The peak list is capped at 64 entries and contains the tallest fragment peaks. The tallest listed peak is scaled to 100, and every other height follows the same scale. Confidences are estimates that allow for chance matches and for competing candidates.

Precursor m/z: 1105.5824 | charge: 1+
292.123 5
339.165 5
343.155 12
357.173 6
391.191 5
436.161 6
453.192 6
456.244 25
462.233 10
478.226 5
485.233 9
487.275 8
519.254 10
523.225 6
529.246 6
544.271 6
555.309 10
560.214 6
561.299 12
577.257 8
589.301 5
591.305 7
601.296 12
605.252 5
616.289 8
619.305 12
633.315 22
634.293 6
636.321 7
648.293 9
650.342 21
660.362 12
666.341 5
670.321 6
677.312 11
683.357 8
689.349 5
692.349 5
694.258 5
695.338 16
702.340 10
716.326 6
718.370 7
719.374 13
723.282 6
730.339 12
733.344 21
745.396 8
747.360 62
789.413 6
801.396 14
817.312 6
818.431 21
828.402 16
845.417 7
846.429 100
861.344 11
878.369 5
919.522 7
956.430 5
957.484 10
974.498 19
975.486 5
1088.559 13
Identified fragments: 487.275 y4, 650.342 y5, 919.522 y8, 343.155 b4, 456.244 b5, 619.305 b6, 747.360 b7, 846.429 b8, 974.498 b9, 633.315 y5-NH3, 601.296 b6-H2O, 730.339 b7-NH3, 828.402 b8-H2O, 957.484 b9-NH3, 591.305 a6, 719.374 a7, 818.431 a8, 1088.559 parent-NH3, 292.123 YQ internal, 391.191 YQV internal, 462.233 GIYQ internal, 519.254 YQVQ internal, 975.486 b9 M+1
Proposed sequence: GEVGIYQVQL
Probability correct: 99%
Close rivals: nothing close
Mods: none
Chemical formula: C50H80N12O16
Calculated monoisotopic mass: 1104.5815 Da
Precursor error: -5.8 ppm
Share of listed intensity explained: 57%
Protein: Integrin beta-4 (ITGB4, P16144)
Taxon: Homo sapiens

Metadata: Origin (species): Homo sapiens. Sample details: material: pleural effusion cells; clinical group: epithelioid malignant pleural mesothelioma; extract: HLA class I peptides (W6/32 immunoprecipitation). Enzyme field: none; sample not digested. The instrument in this experiment was Bruker Daltonics timsTOF series.